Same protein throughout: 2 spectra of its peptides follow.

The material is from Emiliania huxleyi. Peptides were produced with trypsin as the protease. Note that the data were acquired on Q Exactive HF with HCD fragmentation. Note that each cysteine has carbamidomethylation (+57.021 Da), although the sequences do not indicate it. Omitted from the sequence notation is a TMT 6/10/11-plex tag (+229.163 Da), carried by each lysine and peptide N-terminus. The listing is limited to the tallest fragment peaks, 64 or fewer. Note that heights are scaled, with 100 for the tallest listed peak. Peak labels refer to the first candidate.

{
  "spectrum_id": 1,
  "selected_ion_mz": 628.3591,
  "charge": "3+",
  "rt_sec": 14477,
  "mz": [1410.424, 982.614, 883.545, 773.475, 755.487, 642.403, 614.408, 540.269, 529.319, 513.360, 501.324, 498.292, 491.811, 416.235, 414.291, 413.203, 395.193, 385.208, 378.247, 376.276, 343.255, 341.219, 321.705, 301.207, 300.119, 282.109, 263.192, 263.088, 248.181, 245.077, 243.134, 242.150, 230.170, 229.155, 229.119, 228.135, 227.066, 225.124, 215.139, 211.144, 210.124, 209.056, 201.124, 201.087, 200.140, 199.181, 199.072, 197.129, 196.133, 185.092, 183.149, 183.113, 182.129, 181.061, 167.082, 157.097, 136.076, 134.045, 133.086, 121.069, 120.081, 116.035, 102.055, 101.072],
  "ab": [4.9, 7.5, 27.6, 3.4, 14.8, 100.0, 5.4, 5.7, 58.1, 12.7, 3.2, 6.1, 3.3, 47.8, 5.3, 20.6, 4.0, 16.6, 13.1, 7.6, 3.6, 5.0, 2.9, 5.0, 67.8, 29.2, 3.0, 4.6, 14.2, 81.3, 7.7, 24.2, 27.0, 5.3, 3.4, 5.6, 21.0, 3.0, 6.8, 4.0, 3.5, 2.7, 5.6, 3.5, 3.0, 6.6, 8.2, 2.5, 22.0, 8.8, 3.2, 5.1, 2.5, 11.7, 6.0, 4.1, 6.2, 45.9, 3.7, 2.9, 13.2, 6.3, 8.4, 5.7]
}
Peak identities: b4 = 642.403, y2-H2O = 245.077, PSD internal = 300.119, b3 = 529.319, b2 = 416.235, y1 = 134.045, PSD-H2O internal = 282.109, b6 = 883.545, whole tag = 230.170, IQ internal = 242.150, LPSD internal = 413.203, b5 = 755.487, PS internal = 185.092, immonium E = 102.055, IE internal = 243.134, b7 = 982.614, IE-CO internal = 215.139, y1-H2O = 116.035, PS-H2O internal = 167.082, immonium Q = 101.072, QV internal = 228.135, DI-CO internal = 201.124, a4 = 614.408, b1 = 301.207, IQV internal = 341.219, y2 = 263.088, PS-CO internal = 157.097, LP internal = 211.144, DI internal = 229.119, LP-CO internal = 183.149, a3 = 501.324, IE-H2O internal = 225.124, QV-CO internal = 200.140
Rank 1: ADIIIQVLPSDLIED
Estimated confidence: secure, 99%

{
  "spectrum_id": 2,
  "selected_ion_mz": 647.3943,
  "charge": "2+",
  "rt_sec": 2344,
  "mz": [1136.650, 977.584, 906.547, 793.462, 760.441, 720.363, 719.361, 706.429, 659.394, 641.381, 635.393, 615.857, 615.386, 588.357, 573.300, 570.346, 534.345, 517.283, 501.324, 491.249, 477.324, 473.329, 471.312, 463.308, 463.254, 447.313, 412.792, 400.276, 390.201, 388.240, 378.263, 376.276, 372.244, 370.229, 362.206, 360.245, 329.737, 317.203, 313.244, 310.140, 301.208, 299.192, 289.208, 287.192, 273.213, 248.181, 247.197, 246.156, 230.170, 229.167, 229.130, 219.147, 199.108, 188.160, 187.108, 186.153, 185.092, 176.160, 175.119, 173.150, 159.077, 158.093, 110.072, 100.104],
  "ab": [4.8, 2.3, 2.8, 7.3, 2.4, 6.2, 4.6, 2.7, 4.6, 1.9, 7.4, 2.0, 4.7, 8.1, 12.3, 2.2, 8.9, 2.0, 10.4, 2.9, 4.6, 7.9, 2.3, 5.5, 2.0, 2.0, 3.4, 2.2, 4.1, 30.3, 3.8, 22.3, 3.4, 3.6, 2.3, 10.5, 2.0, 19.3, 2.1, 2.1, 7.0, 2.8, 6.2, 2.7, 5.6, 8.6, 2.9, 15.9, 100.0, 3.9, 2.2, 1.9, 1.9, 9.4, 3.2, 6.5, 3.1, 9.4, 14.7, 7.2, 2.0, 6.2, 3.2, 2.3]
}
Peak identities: whole tag = 230.170, b2 = 388.240, y1 = 376.276, b1 = 317.203, a2 = 360.245, b3 = 501.324, y3 = 534.345, b4 = 588.357, a3 = 473.329, y4 = 635.393, y6 = 793.462, a1 = 289.208, y2 = 477.324, b5 = 659.394, b2-H2O = 370.229, y7 = 906.547, y5 = 706.429, b6 = 760.441, y8 = 977.584, b4-H2O = 570.346, b5-H2O = 641.381
Rank 1: SAISATGTK
Estimated confidence: secure, 99%

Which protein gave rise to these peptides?
Phosphoribulokinase, chloroplastic (EMIHUDRAFT_432636, R1E1E6).

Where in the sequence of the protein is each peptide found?
ADIIIQVLPSDLIED (228-242), SAISATGTK (323-331).

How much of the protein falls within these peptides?
6%, that is 24 of 373 residues.